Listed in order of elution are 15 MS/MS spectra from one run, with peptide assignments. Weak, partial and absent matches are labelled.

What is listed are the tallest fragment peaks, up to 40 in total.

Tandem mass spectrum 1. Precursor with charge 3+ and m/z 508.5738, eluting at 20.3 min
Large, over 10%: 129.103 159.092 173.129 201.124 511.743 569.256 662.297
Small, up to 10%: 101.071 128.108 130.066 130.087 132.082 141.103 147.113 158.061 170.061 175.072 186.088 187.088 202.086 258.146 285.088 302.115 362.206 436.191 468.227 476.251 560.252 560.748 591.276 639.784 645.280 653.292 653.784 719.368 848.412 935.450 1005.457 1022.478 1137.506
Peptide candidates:
1. SLWDSSEKDNSQK 99%
Labelled peaks:
173.129 → a2
159.092 → imm. W
662.297 → y11^2
129.103 → y1-H2O
569.256 → y10^2
511.743 → y9^2
201.124 → b2
147.113 → y1
1022.478 → y9
653.784 → y11-NH3^2
1137.506 → y10
719.368 → y6
591.276 → y5
130.087 → y1-NH3
935.450 → y8
302.115 → int(WD)
476.251 → y4
848.412 → y7
653.292 → y11-H2O^2
175.072 → int(SS)
468.227 → y8^2
560.748 → y10-NH3^2
258.146 → y2-NH3
362.206 → y3
1005.457 → y9-NH3
560.252 → y10-H2O^2
101.071 → imm. Q

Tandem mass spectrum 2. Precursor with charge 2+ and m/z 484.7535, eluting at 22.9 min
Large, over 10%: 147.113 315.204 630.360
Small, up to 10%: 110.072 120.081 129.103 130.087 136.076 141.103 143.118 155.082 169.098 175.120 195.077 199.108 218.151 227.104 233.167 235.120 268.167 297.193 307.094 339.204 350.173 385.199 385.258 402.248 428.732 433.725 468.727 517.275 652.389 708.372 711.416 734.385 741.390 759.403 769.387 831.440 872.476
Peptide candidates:
1. HPSFDPIR 90%
Labelled peaks:
110.072 → imm. H
175.120 → y1
120.081 → imm. F
385.258 → y3
235.120 → b2
831.440 → y7
734.385 → y6

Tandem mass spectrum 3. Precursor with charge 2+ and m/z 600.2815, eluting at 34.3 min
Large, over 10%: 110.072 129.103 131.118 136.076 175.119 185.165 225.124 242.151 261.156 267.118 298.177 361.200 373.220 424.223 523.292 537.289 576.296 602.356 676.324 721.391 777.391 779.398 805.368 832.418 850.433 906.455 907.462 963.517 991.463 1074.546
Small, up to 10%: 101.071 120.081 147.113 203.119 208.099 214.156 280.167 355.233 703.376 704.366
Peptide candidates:
1. M[Oxidation]FQFEQPTR 90%
Labelled peaks:
777.391 → y6
175.119 → y1
267.118 → a2
373.220 → y3
120.081 → imm. F
101.071 → imm. Q

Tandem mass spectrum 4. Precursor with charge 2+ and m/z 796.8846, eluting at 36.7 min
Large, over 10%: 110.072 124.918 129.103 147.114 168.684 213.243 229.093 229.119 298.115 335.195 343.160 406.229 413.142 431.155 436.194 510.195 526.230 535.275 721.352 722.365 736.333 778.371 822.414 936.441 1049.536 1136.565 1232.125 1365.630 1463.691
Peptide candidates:
1. IDNNSINTWEASTK 99%
Labelled peaks:
936.441 → y8
1049.536 → y9
535.275 → y5
1136.565 → y10
406.229 → y4
335.195 → y3
822.414 → y7
721.352 → y6
129.103 → y1-H2O
343.160 → b3
229.119 → b2
526.230 → b5-H2O
431.155 → int(DNNS)
229.093 → int(NN)
147.114 → y1

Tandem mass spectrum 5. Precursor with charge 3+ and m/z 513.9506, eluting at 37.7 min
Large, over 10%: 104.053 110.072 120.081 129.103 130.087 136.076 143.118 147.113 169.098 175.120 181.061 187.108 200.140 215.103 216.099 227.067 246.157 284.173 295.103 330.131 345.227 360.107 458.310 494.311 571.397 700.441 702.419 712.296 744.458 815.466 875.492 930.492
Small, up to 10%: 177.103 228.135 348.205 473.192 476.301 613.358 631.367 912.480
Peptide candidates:
1. KNIDMVHLESVVR 60%
2. other 40%
Labelled peaks:
110.072 → imm. H
175.120 → y1
104.053 → imm. M
702.419 → y6

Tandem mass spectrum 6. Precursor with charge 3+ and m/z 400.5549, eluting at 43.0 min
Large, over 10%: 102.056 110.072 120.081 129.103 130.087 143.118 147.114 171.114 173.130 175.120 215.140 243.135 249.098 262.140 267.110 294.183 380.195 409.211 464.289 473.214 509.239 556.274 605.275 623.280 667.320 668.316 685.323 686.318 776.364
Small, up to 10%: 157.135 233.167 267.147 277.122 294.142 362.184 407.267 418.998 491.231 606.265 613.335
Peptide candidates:
1. EHLENLGIFK 99%
Labelled peaks:
120.081 → imm. F
147.114 → y1
294.183 → y2
129.103 → y1-H2O
464.289 → y4
267.110 → b2
215.140 → int(LE-CO)
130.087 → y1-NH3
623.280 → b5
249.098 → b2-H2O
380.195 → b3
143.118 → int(LG-CO)
509.239 → b4
605.275 → b5-H2O
243.135 → int(LE)
776.364 → b7-NH3
110.072 → imm. H
171.114 → int(LG)
102.056 → a1
407.267 → y3
491.231 → b4-H2O
362.184 → b3-H2O

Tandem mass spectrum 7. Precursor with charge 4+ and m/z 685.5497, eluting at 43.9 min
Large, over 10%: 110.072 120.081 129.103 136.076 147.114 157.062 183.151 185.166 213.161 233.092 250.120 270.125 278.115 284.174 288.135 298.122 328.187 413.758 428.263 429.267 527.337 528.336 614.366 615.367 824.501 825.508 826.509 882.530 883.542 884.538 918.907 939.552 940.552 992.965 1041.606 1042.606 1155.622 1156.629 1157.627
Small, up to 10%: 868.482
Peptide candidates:
1. EWYNYFAQASHTDDSTDSHTVHK 60%
2. other 40%
Labelled peaks:
136.076 → imm. Y
120.081 → imm. F
918.907 → y17^2
288.135 → a2
110.072 → imm. H
298.122 → b2-H2O
284.174 → y2
147.114 → y1
129.103 → y1-H2O

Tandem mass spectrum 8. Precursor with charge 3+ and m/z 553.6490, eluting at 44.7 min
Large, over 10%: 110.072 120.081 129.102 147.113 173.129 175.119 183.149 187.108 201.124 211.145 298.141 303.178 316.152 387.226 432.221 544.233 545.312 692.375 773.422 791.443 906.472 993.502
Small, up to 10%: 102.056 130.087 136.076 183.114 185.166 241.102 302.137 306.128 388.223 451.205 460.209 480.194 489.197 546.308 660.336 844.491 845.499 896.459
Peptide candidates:
1. RFPDLINHLQIHR 60%
2. other 40%
Labelled peaks:
120.081 → imm. F
175.119 → y1
110.072 → imm. H
Probable second peptide in the scan: LSDVFLEQR [z=2] - b2 201.124, y2 303.178, b3 316.152, y3 432.221, y5 692.375, y6 791.443, y7 906.472, y8 993.502

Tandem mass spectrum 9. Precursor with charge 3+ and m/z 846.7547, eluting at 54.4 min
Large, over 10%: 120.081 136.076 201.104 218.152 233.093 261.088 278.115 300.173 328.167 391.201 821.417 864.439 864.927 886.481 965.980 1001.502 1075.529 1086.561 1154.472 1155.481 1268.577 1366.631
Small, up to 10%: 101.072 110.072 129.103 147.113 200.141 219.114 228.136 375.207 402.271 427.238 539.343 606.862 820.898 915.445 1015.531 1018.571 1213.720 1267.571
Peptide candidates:
1. YNIFATTSGGGPTGQAESIM[Oxidation]HAIAK 90%
Labelled peaks:
278.115 → b2
136.076 → imm. Y
120.081 → imm. F
391.201 → b3
1086.561 → y10
218.152 → y2
886.481 → y8
261.088 → b2-NH3
1268.577 → b13 isotope
864.439 → y18^2
110.072 → imm. H
129.103 → y1-H2O
200.141 → y2-H2O
1015.531 → y9
820.898 → y17^2
402.271 → y4
375.207 → int(NIF)
1267.571 → b13
228.136 → int(NI)
147.113 → y1
219.114 → int(FA)
101.072 → imm. Q

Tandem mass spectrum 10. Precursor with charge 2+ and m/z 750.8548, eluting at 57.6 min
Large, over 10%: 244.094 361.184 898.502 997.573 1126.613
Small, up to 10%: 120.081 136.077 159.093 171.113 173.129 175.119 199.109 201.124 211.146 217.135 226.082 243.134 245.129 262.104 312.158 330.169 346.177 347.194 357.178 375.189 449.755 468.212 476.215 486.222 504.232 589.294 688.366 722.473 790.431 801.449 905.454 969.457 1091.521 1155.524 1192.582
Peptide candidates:
1. FPTWDQLQYM[Oxidation]R 90%
Labelled peaks:
120.081 → imm. F
1192.582 → y9-CH4SO
175.119 → y1
905.454 → y7-CH4SO
217.135 → a2
969.457 → y7
1155.524 → y8
245.129 → b2
159.093 → imm. W
346.177 → b3
136.077 → imm. Y

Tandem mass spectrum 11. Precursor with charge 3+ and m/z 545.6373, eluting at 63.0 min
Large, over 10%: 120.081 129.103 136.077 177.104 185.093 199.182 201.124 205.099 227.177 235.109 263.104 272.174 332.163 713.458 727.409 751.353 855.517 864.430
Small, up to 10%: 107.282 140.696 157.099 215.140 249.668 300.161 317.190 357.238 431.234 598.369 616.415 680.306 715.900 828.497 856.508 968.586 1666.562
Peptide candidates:
1. FGAYDLLKENVIPR 90%
Labelled peaks:
120.081 → imm. F
136.077 → imm. Y
205.099 → b2
727.409 → y6
855.517 → y7
177.104 → a2
272.174 → y2
598.369 → y5
968.586 → y8
715.900 → y12^2

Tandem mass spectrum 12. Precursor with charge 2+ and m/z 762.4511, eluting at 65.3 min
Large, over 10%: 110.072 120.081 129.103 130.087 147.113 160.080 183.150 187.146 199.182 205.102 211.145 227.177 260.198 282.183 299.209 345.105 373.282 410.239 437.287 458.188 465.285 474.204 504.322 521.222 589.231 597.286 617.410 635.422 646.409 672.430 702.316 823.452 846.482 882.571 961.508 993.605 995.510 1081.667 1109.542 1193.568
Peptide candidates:
1. MTPLAQPLPTLLTK 90%
Labelled peaks:
882.571 → y8
672.430 → y6
147.113 → y1
1081.667 → y10
282.183 → int(PLA)
410.239 → int(PLAQ)
993.605 → y9-NH3
129.103 → y1-H2O
646.409 → y12^2
130.087 → y1-NH3
205.102 → a2

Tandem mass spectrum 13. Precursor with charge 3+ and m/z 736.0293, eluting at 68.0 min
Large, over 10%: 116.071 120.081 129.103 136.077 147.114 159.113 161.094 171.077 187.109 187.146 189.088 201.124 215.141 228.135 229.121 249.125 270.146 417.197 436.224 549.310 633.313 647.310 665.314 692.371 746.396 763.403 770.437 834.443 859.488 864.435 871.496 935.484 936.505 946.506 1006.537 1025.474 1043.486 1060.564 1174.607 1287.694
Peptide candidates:
1. STVETFISSM[Oxidation]TATADVLAM[Oxidation]AK 99%
Labelled peaks:
270.146 → b3-H2O
935.484 → y9
120.081 → imm. F
763.403 → y7
834.443 → y8
189.088 → b2
871.496 → y9-CH4SO
549.310 → y5
436.224 → y4
201.124 → y2-NH3
229.121 → int(VE)
171.077 → b2-H2O
647.310 → b6-H2O
249.125 → int(TF)
147.114 → y1
417.197 → b4
129.103 → y1-H2O
161.094 → a2
1006.537 → y10
665.314 → b6

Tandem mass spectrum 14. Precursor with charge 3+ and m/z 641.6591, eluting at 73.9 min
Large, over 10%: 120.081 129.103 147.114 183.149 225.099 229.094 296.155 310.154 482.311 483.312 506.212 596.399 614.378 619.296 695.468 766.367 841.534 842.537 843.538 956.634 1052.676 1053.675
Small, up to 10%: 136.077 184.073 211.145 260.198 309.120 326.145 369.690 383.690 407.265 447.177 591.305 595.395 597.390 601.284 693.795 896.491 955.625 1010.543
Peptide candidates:
1. SHSHGLFFNDFNLFLK 99%
Labelled peaks:
120.081 → imm. F
619.296 → b6
506.212 → b5
766.367 → b7
310.154 → b6^2
129.103 → y1-H2O
147.114 → y1
225.099 → b2
383.690 → b7^2
407.265 → y3
591.305 → a6
1010.543 → y8
260.198 → y2
896.491 → y7
693.795 → b12-NH3^2
601.284 → b6-H2O

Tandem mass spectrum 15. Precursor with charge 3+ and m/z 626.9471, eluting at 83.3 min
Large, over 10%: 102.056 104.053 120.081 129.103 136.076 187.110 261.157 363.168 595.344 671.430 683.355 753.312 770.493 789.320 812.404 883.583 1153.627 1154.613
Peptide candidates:
1. M[Oxidation]EFHLDMFEFFQNK 85%
2. other 15%
Labelled peaks:
120.081 → imm. F
129.103 → y1-H2O
683.355 → y5
102.056 → imm. E
789.320 → b6
261.157 → y2
812.404 → y6
104.053 → imm. M

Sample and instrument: The biological source of the sample is Saccharomyces cerevisiae. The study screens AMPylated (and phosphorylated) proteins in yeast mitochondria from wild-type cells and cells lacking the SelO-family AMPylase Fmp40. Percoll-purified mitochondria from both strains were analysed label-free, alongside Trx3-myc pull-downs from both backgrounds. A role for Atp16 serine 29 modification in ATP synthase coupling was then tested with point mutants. Conditions of this sample: material: mitochondria; genotype: wild type; method: Orbitrap Exploris 480, DDA positive mode. Proteolytic enzyme: trypsin. Precursor fragmentation: HCD.